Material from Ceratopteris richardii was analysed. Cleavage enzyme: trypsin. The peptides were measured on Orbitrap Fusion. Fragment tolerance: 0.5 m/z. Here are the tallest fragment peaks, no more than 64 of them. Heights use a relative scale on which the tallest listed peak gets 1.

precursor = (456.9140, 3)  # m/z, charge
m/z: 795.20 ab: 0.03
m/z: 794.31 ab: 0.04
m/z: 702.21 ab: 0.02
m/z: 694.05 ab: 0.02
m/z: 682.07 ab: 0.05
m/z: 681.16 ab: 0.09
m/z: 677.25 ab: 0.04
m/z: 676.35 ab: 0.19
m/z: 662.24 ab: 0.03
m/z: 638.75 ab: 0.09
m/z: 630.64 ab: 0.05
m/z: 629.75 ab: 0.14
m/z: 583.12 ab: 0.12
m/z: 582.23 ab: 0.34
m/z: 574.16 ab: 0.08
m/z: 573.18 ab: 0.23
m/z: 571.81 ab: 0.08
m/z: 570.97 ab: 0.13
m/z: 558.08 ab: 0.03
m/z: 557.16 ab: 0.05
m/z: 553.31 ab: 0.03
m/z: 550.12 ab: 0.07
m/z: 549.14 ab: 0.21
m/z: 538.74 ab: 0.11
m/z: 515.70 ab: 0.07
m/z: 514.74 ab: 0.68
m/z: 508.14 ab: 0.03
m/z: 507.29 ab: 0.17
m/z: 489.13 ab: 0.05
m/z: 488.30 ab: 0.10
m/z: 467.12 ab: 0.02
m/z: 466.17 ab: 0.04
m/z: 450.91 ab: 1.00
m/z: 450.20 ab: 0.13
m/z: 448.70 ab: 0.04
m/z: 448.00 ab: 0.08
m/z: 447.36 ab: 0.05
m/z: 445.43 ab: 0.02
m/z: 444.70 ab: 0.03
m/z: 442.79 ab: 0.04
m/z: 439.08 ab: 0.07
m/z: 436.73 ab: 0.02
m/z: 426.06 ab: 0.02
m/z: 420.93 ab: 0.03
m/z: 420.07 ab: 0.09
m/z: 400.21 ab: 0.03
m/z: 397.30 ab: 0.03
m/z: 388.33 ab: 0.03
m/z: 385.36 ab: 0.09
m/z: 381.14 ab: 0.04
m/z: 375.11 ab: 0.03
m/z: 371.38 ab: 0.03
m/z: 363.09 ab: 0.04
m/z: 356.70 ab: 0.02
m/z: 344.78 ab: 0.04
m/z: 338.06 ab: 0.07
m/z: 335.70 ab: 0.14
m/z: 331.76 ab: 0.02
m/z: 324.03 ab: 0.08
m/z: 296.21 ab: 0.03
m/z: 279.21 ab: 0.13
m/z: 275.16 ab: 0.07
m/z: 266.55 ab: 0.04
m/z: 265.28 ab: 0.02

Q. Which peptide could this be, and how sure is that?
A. QVIPHLVDEYR
Confidence: very strong, 99%

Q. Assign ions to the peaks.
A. 279.21 [b5-H2O 2+], 335.70 [b6-H2O 2+], 385.36 [b7-H2O 2+], 450.20 [y3-NH3], 450.91 [precursor-H2O 3+], 507.29 [b9-H2O 2+], 514.74 [y8 2+], 582.23 [y4], 583.12 [y4 13C], 681.16 [y5], 682.07 [y5 13C], 794.31 [y6]

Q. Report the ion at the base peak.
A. The m/z 450.91 peak is precursor-H2O 3+, meaning the whole peptide after loss of water.

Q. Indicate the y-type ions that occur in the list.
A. y4, y5, y6 and y8.

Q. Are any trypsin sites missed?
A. It has none.

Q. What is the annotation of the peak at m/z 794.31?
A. You are looking at y6 at m/z 794.31, which corresponds to the last 6 residues (LVDEYR), charge 1+.